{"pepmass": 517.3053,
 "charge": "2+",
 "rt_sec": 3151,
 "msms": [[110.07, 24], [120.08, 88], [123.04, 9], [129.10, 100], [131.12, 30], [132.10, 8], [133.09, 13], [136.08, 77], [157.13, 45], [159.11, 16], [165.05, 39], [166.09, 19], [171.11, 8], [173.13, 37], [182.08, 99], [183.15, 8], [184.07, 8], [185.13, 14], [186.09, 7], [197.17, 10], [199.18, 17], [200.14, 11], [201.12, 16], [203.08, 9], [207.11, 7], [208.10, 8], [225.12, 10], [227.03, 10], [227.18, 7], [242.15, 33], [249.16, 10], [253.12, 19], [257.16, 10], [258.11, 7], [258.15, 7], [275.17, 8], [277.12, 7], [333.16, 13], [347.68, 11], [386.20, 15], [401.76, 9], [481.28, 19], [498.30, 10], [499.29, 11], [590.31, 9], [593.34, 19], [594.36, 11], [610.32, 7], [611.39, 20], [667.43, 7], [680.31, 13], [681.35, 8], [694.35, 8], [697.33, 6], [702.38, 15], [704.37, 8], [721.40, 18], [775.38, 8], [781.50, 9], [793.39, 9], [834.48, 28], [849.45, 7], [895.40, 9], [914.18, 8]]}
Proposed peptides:
* KQQLLIGAY (confidence 99%)
Modifications: none
Theoretical neutral mass: 1032.5968 Da
Precursor mass error: -0.7 ppm
Explained intensity: 26%
Backbone bonds with an ion: 5 of 8
Taxon: Homo sapiens
Measured neutral mass: 1032.596 Da
Peak assignments:
  182.08 y1
  253.12 y2
  257.16 b2
  498.30 b4
  611.39 b5
  781.50 b7
  481.28 b4-17
  594.36 b5-17
  242.15 internal-IGA
  136.08 imm(Y)

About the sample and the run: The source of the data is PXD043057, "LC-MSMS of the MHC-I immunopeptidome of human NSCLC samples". Organism: Homo sapiens. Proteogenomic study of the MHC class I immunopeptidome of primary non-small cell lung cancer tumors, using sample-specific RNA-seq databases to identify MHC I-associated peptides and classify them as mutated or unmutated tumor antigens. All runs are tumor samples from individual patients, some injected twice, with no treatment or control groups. Sample conditions: material: lung tumor tissue; clinical group: non-small cell lung carcinoma; extract: MHC class I immunoprecipitation (W6/32), eluted peptides. There was no protease digestion in this experiment. What were the spectra measured on? orbitrap.